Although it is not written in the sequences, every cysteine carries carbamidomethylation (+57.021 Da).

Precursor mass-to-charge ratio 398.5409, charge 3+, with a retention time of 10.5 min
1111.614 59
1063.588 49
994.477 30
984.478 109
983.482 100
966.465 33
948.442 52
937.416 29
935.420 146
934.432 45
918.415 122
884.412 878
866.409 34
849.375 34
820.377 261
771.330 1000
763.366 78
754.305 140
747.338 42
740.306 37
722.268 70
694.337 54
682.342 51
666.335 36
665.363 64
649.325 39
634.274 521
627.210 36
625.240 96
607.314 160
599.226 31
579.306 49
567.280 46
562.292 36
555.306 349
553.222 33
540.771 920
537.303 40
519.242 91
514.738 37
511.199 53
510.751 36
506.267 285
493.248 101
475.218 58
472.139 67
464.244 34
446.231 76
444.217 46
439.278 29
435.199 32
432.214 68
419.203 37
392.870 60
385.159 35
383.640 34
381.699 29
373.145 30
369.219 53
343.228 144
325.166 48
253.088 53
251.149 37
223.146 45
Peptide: IPVLHDSNGNK (confident)
Modified residues: none
Molecular formula: C51H84N16O17
Share of listed intensity explained: 55%
Protein match: Pyruvate carboxylase (PDIGIT_LOCUS14674, A0A9W4UVI6)
Position in protein: 542-552
Stretches of unproven order: N8-K11
Fragment matches: LH internal at 251.149, HD internal at 253.088, SNGN internal at 373.145, precursor-NH3+++ at 392.870, y4 at 432.214, y5 at 519.242, y10++ at 540.771, PVLHD internal at 562.292, y6 at 634.274, PVLHDS internal at 649.325, y7-NH3 at 754.305, y7 at 771.330, y8-H2O at 866.409, y8 at 884.412, y9-NH3 at 966.465, y9 at 983.482, y9 isotope at 984.478

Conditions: The sample under study is from Periconia digitata. Experimental condition: strain: Y3 (CNCM I-4278); material: mycelium. The sample was digested using trypsin. Instrument | timsTOF Pro.